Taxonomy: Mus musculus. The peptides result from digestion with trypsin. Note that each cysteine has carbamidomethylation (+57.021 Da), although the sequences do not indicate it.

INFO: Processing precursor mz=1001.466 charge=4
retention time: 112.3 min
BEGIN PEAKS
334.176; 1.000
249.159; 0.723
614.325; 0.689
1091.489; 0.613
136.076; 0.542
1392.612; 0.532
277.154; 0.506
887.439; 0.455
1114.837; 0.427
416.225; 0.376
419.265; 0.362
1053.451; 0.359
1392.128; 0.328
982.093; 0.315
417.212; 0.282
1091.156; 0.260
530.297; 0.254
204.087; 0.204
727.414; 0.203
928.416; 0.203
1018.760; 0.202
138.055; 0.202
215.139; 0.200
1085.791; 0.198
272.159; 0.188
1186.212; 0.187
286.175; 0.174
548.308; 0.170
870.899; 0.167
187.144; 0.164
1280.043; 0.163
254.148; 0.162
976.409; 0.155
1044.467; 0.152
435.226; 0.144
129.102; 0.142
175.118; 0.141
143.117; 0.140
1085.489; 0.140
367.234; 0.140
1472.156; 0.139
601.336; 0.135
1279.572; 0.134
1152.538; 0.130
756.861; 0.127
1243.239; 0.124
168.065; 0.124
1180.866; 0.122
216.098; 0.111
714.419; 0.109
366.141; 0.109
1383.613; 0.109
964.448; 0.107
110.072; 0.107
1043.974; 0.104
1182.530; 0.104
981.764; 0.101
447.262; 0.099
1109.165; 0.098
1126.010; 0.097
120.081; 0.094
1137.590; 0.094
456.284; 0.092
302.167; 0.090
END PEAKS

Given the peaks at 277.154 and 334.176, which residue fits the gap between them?
With a residue mass of 57.021, glycine (G) matches the gap of 57.022.

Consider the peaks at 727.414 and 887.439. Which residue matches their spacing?
Observed 160.025, residue mass 160.031, matched to cysteine (C) with carbamidomethylation.

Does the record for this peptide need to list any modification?
No reportable modification.

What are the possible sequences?
1. LYGITIALSQCPQGHNYCSVNNGGCTHLCLPTPGSR | 0.99

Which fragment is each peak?
mz,ion
175.118,y1
416.225,y4
614.325,y6
727.414,y7
887.439,y8
1137.590,y10
756.861,y14 2+
870.899,y16 2+
1043.974,y19 2+
1182.530,y21 2+
1279.572,y23 2+
1392.128,y25 2+
928.416,y25 3+
1472.156,y26 2+
981.764,y26 3+
1053.451,y28 3+
1091.156,y29 3+
1114.837,y30 3+
1152.538,y31 3+
1186.212,y32 3+
277.154,b2
334.176,b3
447.262,b4
548.308,b5
435.226,y8-H2O 2+
1383.613,y25-NH3 2+
530.297,b5-H2O
714.419,b7-H2O
249.159,a2
419.265,a4
187.144,internal IT-CO
215.139,internal IT
216.098,internal SQ
110.072,immonium H
136.076,immonium Y
982.093,y26 3+ isotope
1091.489,y29 3+ isotope

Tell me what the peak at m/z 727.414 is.
Ion: y7. m/z: 727.414. Corresponds to the last 7 residues (LPTPGSR), charge 1+.

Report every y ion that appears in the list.
y1, y4, y6, y7, y8, y10, y14, y16, y19, y21, y23, y25, y26, y28, y29, y30, y31 and y32.